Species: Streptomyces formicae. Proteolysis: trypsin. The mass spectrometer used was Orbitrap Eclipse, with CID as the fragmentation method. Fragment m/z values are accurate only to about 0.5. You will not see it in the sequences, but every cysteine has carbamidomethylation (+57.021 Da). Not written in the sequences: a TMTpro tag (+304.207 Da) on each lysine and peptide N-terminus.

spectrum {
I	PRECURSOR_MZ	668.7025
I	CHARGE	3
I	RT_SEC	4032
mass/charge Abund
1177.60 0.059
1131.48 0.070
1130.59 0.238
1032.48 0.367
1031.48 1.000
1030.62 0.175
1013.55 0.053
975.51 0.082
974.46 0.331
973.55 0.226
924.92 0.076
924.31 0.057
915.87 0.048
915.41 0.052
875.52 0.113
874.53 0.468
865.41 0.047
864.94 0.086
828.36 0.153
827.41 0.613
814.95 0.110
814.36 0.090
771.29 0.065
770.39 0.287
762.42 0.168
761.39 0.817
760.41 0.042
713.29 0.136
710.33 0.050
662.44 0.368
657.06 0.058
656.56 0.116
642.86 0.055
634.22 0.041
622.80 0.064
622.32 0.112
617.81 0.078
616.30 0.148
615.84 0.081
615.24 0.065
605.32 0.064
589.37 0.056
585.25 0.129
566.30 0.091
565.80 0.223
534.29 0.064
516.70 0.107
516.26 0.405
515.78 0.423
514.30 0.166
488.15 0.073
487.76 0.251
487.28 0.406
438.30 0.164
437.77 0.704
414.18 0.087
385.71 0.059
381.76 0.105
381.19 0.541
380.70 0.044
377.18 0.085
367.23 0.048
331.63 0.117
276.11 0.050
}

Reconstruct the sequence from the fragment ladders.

Precursor m/z = 668.7025, charge = 3+, neutral mass = 2003.086 Da.

y series, read from the C-terminus, starting from water plus a proton (19.018):
y2 276.11: +257.09 = a gap that could be A + W, or C(+57.02) + P, or E + Q, or R + T
y3 377.18: +101.07 = T
y4 514.30: +137.12 = H
y5 585.25: +70.95 = A
y? 713.29: +128.04 = a gap that could be Q, or A + G
y? 770.39: +57.10 = G
y? 827.41: +57.02 = G
y? 974.46: +147.05 = F
y? 1031.48: +57.02 = G
y? 1130.59: +99.11 = V
From the last y ion up to MH+: 873.50 = a gap that could be H + K(+304.21), after taking off the terminal +304.21

Reading from the N-terminal end, the b series starts at a proton (1.007):
b? 534.29: +533.28 = a gap that could be D + N, or Q + T, after taking off the terminal +304.21
b? 605.32: +71.03 = A
b? 662.44: +57.12 = G
b? 761.39: +98.95 = V
b? 874.53: +113.14 = L/I
b? 973.55: +99.02 = V
b? 1030.62: +57.07 = G
b? 1177.60: +146.98 = F

Combined: <gap 533.28>AGVLVGFGG<gap 128.04>AHT<gap 257.09>. These steps give only the mass of each gap. Mass does not tell L from I, so L stands for either.

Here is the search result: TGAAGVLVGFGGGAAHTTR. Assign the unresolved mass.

Gap 533.28 -> (tmtpro)-TGA (533.313)
Gap 128.04 -> GA (128.059)
Gap 257.09 -> TR (257.149)
Calculated mass 2003.087 Da; observed 2003.086 Da.

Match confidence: almost certain, 99%
Peak annotations: 276.11 -> y2, 377.18 -> y3, 381.19 -> b6²⁺, 385.71 -> y8²⁺, 414.18 -> y9²⁺, 437.77 -> b7²⁺, 487.76 -> y10²⁺, 514.30 -> y4, 515.78 -> b9²⁺, 534.29 -> b3, 565.80 -> y12²⁺, 585.25 -> y5, 589.37 -> b10²⁺, 605.32 -> b4, 617.81 -> b11²⁺, 622.32 -> y13²⁺, 662.44 -> b5, 710.33 -> b14²⁺, 713.29 -> y7, 761.39 -> b6, 762.42 -> b6 iso1, 770.39 -> y8, 771.29 -> y8 iso1, 814.36 -> b16²⁺, 827.41 -> y9, 828.36 -> y9 iso1, 864.94 -> b17²⁺, 874.53 -> b7, 875.52 -> b7 iso1, 915.41 -> b18²⁺, 973.55 -> b8, 974.46 -> y10, 975.51 -> y10 iso1, 1030.62 -> b9, 1031.48 -> y11, 1032.48 -> y11 iso1, 1130.59 -> y12, 1131.48 -> y12 iso1, 1177.60 -> b10